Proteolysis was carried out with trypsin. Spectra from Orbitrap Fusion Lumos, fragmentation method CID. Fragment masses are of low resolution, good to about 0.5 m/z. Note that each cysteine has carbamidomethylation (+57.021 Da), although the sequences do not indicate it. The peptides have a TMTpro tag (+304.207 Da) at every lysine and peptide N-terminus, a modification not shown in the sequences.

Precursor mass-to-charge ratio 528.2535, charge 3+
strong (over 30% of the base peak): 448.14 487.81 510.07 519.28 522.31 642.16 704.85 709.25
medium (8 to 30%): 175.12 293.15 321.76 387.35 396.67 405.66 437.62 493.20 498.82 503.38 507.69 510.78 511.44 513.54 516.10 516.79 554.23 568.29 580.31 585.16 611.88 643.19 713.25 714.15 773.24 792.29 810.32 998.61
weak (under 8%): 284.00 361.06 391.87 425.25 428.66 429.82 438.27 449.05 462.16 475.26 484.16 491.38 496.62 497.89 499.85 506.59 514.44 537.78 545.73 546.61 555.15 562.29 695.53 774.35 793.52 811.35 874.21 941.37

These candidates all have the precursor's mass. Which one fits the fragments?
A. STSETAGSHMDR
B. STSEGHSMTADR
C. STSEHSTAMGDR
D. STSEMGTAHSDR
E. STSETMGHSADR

STSETMGHSADR, option E. b and y ions matched: 12 for A, 12 for B, 9 for C, 13 for D and 22 for E.

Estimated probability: 0.99
Peaks accounted for:
522.31: prec-H2O+++
704.85: b11++
642.16: y6
709.25: b4
448.14: y4
293.15: y5++
437.62: y8++
568.29: b8++
810.32: b5
493.20: b2
585.16: y5
321.76: y6++
387.35: y7++
405.66: b5++
643.19: y6 M+1
175.12: y1
773.24: y7
611.88: b9++
792.29: b5-H2O
580.31: b3
361.06: y3
462.16: b6-H2O++
941.37: b6
449.05: y4 M+1
475.26: b2-H2O
874.21: y8
811.35: b5 M+1
562.29: b3-H2O
545.73: y10++
428.66: y8-H2O++
774.35: y7 M+1